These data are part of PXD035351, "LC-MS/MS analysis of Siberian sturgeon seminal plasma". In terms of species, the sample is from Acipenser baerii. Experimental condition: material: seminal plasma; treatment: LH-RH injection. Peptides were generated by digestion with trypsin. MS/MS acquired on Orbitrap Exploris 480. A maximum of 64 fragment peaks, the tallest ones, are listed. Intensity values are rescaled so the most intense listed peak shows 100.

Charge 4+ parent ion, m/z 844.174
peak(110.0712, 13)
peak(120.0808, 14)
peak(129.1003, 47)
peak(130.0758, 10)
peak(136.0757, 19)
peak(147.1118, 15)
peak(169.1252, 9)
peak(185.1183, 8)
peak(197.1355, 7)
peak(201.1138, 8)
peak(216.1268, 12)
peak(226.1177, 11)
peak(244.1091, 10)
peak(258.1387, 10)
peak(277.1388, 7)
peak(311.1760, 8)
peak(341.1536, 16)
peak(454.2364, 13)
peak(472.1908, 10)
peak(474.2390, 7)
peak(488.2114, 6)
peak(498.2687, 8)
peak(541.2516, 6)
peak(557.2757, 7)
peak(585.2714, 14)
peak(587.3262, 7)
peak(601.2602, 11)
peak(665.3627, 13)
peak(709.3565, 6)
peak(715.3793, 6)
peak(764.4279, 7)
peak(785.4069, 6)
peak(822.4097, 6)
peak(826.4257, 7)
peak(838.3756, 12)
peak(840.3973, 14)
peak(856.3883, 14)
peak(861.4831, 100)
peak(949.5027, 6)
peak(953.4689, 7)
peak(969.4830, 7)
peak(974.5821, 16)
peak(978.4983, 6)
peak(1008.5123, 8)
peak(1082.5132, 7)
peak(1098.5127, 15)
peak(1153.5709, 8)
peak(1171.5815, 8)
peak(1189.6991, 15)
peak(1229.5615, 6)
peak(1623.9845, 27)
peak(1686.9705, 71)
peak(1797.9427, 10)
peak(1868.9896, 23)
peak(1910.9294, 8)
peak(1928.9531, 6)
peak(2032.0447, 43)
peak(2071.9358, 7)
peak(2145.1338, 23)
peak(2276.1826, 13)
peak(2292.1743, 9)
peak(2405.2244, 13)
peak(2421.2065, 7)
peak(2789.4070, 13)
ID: MPQDLP[Oxidation]SALEMLYADHNEISKLPVNYLQK
Match probability: 60%
Could also be: MPQDLPSALEM[Oxidation]LYADHNEISKLPVNYLQK (5%); M[Oxidation]PQDLPSALEMLYADHNEISKLPVNYLQK (5%)
Measured neutral mass: 3372.667 Da
Peak assignments for the first candidate:
imm H: 110.0712
imm Y: 136.0757
y1: 147.1118
int PQ: 226.1177
b4: 472.1908
int PVNY: 474.2390
a5: 557.2757
b5: 585.2714
y5: 665.3627
int PVNYLQ: 715.3793
y6: 764.4279
b8-H2O: 838.3756
b8: 856.3883
y7: 861.4831
b9: 969.4830
y8: 974.5821
b10: 1098.5127
y10: 1189.6991
b11: 1229.5615
y15: 1797.9427
y16: 1868.9896
y17: 2032.0447
b18: 2071.9358
y18: 2145.1338
y19: 2276.1826
y20: 2405.2244
y24: 2789.4070